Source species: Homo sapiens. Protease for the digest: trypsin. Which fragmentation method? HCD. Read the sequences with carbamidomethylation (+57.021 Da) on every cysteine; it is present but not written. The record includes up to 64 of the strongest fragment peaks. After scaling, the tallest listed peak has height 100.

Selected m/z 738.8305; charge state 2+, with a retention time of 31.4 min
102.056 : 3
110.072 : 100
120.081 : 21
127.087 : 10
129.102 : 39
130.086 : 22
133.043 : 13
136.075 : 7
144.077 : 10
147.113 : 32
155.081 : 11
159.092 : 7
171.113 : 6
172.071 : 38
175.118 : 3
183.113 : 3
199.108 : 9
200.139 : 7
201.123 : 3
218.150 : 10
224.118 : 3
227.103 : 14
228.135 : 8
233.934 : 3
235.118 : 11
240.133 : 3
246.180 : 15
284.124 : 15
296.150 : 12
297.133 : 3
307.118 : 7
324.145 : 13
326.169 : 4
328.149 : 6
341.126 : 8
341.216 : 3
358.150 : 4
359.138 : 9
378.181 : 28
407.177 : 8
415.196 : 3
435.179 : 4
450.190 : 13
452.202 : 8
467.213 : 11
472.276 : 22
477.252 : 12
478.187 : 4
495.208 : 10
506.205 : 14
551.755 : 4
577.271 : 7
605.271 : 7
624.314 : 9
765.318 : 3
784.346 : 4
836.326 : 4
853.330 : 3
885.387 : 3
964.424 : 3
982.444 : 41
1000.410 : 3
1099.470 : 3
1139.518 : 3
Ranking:
- (carb)-QWHPTCFVCAK (firm)
PTMs: carbamylation on the N-terminus
Molecular formula: C65H93N19O17S2
Monoisotopic mass: 1475.6438 Da
Explained intensity: 73%
Bonds covered: 10 of 10
Protein match: LIM and cysteine-rich domains protein 1 (LMCD1, Q9NZU5)
Location: 267-277
Fragment annotation:
mz,ion
110.072,immonium H
120.081,immonium F
129.102,y1-H2O
130.086,y1-NH3
133.043,immonium C(cam)
144.077,a1
147.113,y1
159.092,immonium W
171.113,internal-PT-CO
172.071,b1
199.108,internal-PT
200.139,y2-H2O
201.123,y2-NH3
218.150,y2
235.118,internal-HP
296.150,internal-WH-CO
324.145,internal-WH
341.126,b2-NH3
358.150,b2
359.138,internal-PTC
378.181,y3
467.213,a3
477.252,y4
478.187,b3-NH3
495.208,b3
506.205,internal-PTCF
605.271,internal-PTCFV
624.314,y5
784.346,y6
853.330,b6
885.387,y7
964.424,y8-H2O
982.444,y8
1000.410,b7
1099.470,b8